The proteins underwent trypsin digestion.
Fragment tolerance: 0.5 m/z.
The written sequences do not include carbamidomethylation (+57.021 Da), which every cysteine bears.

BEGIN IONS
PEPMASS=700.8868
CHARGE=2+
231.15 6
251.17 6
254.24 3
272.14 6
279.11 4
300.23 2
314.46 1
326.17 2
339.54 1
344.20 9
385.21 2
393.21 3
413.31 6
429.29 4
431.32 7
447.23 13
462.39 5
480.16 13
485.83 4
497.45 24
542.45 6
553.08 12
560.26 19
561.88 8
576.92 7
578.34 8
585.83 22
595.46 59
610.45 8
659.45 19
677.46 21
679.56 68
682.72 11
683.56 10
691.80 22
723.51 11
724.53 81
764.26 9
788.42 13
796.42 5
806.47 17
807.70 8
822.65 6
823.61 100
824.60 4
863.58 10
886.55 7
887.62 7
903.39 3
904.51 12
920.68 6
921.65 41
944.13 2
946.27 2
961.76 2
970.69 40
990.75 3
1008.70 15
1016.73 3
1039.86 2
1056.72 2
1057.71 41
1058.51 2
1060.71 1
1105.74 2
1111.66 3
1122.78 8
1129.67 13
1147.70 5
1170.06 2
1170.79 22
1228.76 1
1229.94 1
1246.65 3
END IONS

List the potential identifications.
TELSFVEPLISR[+10.0083] (prob. 99%)

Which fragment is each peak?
{"b2": 231.15, "y2-H2O": 254.24, "y2": 272.14, "b3-H2O": 326.17, "b3": 344.20, "y3": 385.21, "b4-H2O": 413.31, "b4": 431.32, "y8(2+)": 485.83, "b5-H2O": 560.26, "b5": 578.34, "y10(2+)": 585.83, "y5": 595.46, "b6-H2O": 659.45, "b6": 677.46, "p-H2O(2+)": 691.80, "y6": 724.53, "b7-H2O": 788.42, "b7": 806.47, "y7": 823.61, "y7 13C": 824.60, "b8-NH3": 886.55, "y8": 970.69, "b9": 1016.73, "y9": 1057.71, "y9 13C": 1058.51, "b10-H2O": 1111.66, "b10": 1129.67, "y10": 1170.79}

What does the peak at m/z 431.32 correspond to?
m/z 431.32 represents b4, namely the first 4 residues (TELS), charge 1+.

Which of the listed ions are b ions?
b2, b3, b4, b5, b6, b7, b9 and b10.

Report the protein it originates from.
Septation ring formation regulator EzrA (ezrA, A6QHQ1), residues 263 to 274.

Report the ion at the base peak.
The peak at m/z 823.61 is assigned to y7, which represents the last 7 residues (VEPLISR), charge 1+.